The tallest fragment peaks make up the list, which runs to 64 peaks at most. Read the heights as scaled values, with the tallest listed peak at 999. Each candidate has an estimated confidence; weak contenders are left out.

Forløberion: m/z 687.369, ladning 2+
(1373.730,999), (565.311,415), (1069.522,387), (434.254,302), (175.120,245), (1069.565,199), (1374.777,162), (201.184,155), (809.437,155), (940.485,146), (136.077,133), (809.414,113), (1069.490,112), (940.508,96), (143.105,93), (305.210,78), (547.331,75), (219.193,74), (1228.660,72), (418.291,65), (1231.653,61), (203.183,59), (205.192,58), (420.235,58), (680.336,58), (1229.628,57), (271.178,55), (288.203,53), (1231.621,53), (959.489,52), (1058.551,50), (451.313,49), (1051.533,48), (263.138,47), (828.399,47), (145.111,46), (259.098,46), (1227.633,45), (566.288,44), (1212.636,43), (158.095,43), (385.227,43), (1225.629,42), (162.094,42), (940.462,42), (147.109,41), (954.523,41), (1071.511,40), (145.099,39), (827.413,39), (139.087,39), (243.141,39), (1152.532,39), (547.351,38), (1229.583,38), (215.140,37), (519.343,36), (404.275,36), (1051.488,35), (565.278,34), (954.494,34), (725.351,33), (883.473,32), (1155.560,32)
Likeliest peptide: [iTRAQ8plex]-ELFDYNLR
How sure: very high
Chemical formula: C56[13C]7H96N15[15N]O18
Calculated mass: 1372.7294 Da
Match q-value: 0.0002
From protein: UBR-type domain-containing protein (UBR4, A0ABI7ZK53)
Position in protein: 4017-4024
Species: Felis catus
Assignments:
m/z 175.120: y1
m/z 288.203: y2
m/z 565.311: y4
m/z 680.336: y5
m/z 827.413: y6
m/z 940.485: y7
m/z 434.254: b1
m/z 547.331: b2
m/z 809.437: b4
m/z 158.095: y1-NH3
m/z 271.178: y2-NH3
m/z 954.494: b5-H2O
m/z 1069.522: b6-NH3
m/z 519.343: a2
m/z 1373.730: precursor
m/z 136.077: Y immonium
m/z 305.210: intact tag

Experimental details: The specimen is from Felis catus. Sample details: time: 7 days post-infection. enzyme=trypsin. Instrument: TripleTOF 5600.